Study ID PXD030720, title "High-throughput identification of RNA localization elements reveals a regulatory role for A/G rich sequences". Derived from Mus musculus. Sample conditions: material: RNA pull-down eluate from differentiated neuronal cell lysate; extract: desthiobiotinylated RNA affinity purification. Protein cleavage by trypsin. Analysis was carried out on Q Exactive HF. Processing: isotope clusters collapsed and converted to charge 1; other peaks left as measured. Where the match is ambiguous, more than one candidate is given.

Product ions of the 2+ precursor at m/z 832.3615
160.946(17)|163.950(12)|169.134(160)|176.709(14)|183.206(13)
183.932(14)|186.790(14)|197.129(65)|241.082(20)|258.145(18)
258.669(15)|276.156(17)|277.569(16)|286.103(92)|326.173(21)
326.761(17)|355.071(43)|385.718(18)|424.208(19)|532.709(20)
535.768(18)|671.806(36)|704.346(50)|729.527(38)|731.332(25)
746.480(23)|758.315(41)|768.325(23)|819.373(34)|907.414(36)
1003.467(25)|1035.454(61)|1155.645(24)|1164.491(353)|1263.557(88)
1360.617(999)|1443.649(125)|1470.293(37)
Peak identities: [(276.16, "y(2) +EK"), (704.35, "y(6)"), (819.37, "y(7) +N[Deamidated]"), (1035.45, "y(9) +ES"), (1164.49, "y(10) +E"), (1263.56, "y(11) +V"), (1360.62, "y(12) +P"), (731.33, "y(13)(2+) +T"), (758.32, "b(7)"), (258.15, "y(2)-H2O"), (671.81, "y(12)-H2O(2+)"), (1443.65, "y(13)-H2O"), (286.10, "b(3)-H2O"), (169.13, "PV-CO internal"), (197.13, "PV internal"), (326.17, "PVE internal")]
Ranking:
1. DSTPVEESN[Deamidated]GELEEK | 99%
Modified residues: deamidation on N9; Chemical formula: C67H106N16O33; Mass error: -1.4 ppm; Intensity explained: 82%; Bond coverage: 9 of 14; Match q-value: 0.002; Observed mass: 1662.708 Da; Order not fixed by the main ion series: D1-S2, G10-E13, E14-K15